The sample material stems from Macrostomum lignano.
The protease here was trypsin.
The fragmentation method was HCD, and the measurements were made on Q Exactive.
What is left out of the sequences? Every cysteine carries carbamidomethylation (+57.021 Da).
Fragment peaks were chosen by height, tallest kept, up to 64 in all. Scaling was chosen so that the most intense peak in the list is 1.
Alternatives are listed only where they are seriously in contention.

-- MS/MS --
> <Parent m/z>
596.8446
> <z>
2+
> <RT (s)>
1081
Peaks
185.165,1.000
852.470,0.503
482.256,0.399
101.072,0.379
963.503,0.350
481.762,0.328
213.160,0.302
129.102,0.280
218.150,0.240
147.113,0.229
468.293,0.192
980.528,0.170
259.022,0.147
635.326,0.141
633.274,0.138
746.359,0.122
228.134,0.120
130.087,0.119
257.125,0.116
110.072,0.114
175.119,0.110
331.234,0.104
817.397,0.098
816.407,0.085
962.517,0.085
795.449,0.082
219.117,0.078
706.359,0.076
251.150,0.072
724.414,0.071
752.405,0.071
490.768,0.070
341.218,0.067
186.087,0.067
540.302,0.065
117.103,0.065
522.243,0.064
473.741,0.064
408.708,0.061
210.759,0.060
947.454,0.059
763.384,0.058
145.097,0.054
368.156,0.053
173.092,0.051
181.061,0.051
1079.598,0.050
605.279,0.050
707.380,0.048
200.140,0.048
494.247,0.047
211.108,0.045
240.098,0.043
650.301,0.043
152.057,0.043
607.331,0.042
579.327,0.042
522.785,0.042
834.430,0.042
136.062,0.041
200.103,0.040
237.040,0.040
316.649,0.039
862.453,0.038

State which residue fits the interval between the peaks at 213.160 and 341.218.
Gap of 128.058 observed, consistent with residue mass 128.059 for glutamine (Q).

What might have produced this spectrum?
IVQGAQQHLAK
Probability correct: 99%
Next best: n/a

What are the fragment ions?
a2+ (185.165), y8+ (852.470), y9-NH3++ (482.256), imm. Q (101.072), y9-NH3+ (963.503), b2+ (213.160), y1-H2O+ (129.102), y2+ (218.150), y1+ (147.113), y4+ (468.293), y9+ (980.528), internal-VQ (228.134), y1-NH3+ (130.087), internal-QQ (257.125), imm. H (110.072), y3+ (331.234), y7+ (795.449), internal-HL (251.150), y6+ (724.414), y9++ (490.768), b3+ (341.218), internal-QG (186.087), y10++ (540.302), y10+ (1079.598), b7-H2O+ (707.380), y2-H2O+ (200.140), b6-H2O+ (579.327), internal-AQ (200.103), b8+ (862.453)

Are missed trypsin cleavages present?
Count: 0.

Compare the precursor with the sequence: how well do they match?
The mass error is +1.9 ppm, as the calculated m/z is 596.8435.